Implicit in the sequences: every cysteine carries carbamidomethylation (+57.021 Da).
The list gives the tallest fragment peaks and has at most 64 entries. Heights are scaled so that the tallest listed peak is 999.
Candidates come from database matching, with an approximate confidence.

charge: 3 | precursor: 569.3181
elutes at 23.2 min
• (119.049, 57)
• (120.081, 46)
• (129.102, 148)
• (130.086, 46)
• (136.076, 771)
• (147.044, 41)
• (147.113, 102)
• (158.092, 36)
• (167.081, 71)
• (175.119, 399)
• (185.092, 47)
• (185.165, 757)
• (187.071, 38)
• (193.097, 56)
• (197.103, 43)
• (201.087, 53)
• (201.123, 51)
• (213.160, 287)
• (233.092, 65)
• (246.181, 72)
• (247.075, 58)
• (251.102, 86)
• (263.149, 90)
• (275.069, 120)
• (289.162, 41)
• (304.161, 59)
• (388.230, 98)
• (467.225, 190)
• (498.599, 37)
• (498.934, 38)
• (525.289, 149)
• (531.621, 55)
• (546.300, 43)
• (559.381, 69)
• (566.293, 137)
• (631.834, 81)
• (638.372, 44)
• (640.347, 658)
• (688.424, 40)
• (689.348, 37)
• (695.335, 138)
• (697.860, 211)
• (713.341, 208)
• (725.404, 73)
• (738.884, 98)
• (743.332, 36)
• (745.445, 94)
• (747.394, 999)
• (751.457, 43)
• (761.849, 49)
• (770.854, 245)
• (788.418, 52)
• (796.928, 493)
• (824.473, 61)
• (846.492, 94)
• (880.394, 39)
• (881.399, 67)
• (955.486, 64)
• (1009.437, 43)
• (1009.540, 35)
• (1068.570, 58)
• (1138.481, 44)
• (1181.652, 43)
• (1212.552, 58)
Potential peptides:
#1 IVVDNRQ[Deamidated]ELLHVNR - 0.90
#2 IVVDN[Deamidated]RQELLHVNR - 0.05
Theoretical neutral mass: 1704.9271 Da
Precursor error: +3.1 ppm
Share of listed intensity explained: 57%
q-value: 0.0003
Protein: Diaminopimelate decarboxylase (lysA, A3DD89)
Location: 129-142
Species: Acetivibrio thermocellus
Precursor neutral mass: 1704.932 Da
Residues the ladder does not order: N5-R6, Q7-E8
Annotated peaks (top candidate):
- 158.092: y1-17
- 175.119: y1
- 185.165: a2
- 213.160: b2
- 263.149: y4(2+)
- 289.162: y2
- 388.230: y3
- 498.599: y12(3+)
- 498.934: y12(3+) iso1
- 525.289: y4
- 531.621: y13(3+)
- 631.834: y10-17(2+)
- 638.372: y5
- 640.347: y10(2+)
- 689.348: y11-17(2+)
- 697.860: y11(2+)
- 738.884: y12-17(2+)
- 747.394: y12(2+)
- 751.457: y6
- 788.418: y13-17(2+)
- 796.928: y13(2+)
- 955.486: b8
- 1009.540: y8
- 1068.570: b9
- 1181.652: b10

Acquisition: The sample: organism: SEM1b microbial consortium (Ruminiclostridium thermocellum, Coprothermobacter proteolyticus, Methanothermobacter thermautotrophicus and others); material: cells from culture; medium: spruce cellulose medium; time: 23 h. For digestion, trypsin was used. Precursors were fragmented using HCD; instrument: Q Exactive.